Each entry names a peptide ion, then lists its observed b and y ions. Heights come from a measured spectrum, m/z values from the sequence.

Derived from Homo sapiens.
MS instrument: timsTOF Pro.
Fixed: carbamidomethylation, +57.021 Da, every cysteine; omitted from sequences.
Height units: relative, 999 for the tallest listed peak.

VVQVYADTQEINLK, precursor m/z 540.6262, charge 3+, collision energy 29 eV
260.197 892 y2
327.203 579 b3
372.716 999 y6++
374.240 168 y3
423.240 732 y7++
426.271 656 b4
487.324 778 y4
589.334 679 b5
616.366 816 y5
744.425 496 y6
775.398 473 b7
845.473 442 y7
960.500 336 y8
1031.537 259 y9

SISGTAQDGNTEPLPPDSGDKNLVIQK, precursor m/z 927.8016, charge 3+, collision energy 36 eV
275.171 324 y2
288.155 516 b3
446.225 741 b5
487.324 390 y4
517.262 284 b6
645.320 152 b7
705.883 589 y13++
760.347 284 b8
842.546 218 y7
875.473 675 y16++
925.997 999 y17++
1011.529 509 y19++
1069.042 159 y20++
1133.072 536 y21++
1161.502 278 b12
1168.590 470 y22++
1216.653 165 y11
1371.639 304 b14

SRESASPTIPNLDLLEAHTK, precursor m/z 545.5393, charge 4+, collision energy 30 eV
385.219 999 y3
456.257 503 y4
460.215 135 b4
531.252 374 b5
585.299 303 y5
618.284 741 b6
625.841 722 y11++
698.383 412 y6
741.383 316 b14++
811.467 522 y7
816.385 748 b8
926.494 322 y8
929.469 921 b9
1039.578 155 y9
1250.674 367 y11

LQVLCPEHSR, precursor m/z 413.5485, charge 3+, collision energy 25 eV
341.218 743 b3
399.210 999 y3
454.302 380 b4
528.253 434 y4
625.305 480 y5
785.336 736 y6
898.420 217 y7

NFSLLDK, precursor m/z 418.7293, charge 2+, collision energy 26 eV
262.119 415 b2
262.140 238 y2
349.151 645 b3
375.224 799 y3
488.308 715 y4
575.319 538 b5
575.340 999 y5
722.408 669 y6

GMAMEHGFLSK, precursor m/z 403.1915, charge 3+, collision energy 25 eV
234.145 522 y2
409.214 968 y7++
474.734 707 y8++
494.297 592 y4
510.253 807 y9++
551.319 999 y5
688.378 207 y6
817.420 784 y7
948.461 676 y8

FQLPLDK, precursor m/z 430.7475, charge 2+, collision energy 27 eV
262.140 559 y2
276.134 462 b2
375.224 639 y3
472.277 999 y4
585.361 422 y5

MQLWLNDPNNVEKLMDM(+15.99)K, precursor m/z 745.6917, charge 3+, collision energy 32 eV
260.106 631 b2
373.190 571 b3
540.216 541 y4
559.270 383 b4
667.826 691 y11++
725.339 917 y12++
782.361 623 y13++
838.903 526 y14++
901.424 458 b7
910.437 999 y7
931.942 210 y15++
971.464 278 b16++
988.484 436 y16++

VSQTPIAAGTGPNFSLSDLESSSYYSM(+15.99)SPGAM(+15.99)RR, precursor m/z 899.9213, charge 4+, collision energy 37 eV
416.214 546 b4
513.267 571 b5
626.351 663 b6
697.388 462 b7
768.425 520 b8
806.348 806 y14++
870.869 949 y15++
926.494 747 b10
983.516 336 b11
984.925 378 y17++
1024.466 235 y9
1028.441 999 y18++
1128.499 487 y20++
1202.033 386 y21++
1336.092 420 y24++
1415.126 470 y26++

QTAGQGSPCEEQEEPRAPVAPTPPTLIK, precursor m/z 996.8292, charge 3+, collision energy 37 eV
486.231 235 b5
571.381 333 y5
630.284 362 b7
668.434 57 y6
729.446 999 y14++
887.368 241 b9
922.517 350 y17++
1131.575 494 y20++
1133.693 494 y11
1161.027 431 b22++

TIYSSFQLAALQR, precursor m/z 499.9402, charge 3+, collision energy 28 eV
303.178 387 y2
378.202 318 b3
416.262 604 y3
465.234 542 b4
487.299 875 y4
552.266 720 b5
558.336 596 y5
671.420 635 y6
698.883 527 y12++
699.335 883 b6
799.478 488 y7
827.393 999 b7
1120.611 395 y10

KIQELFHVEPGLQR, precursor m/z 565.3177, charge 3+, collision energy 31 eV
448.753 458 b7++
468.257 633 y8++
473.283 616 y4
499.287 999 b4
541.791 999 y9++
562.809 766 b9++
570.336 833 y5
612.372 400 b5
699.378 599 y6
726.883 641 y12++
759.440 400 b6
783.425 441 y13++
798.447 483 y7
896.499 316 b7
935.506 749 y8
1082.574 300 y9

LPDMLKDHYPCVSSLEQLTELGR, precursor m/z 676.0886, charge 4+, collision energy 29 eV
474.267 961 y4
575.315 746 y5
688.399 999 y6
778.865 948 b13++
813.417 911 b7
822.381 670 b14++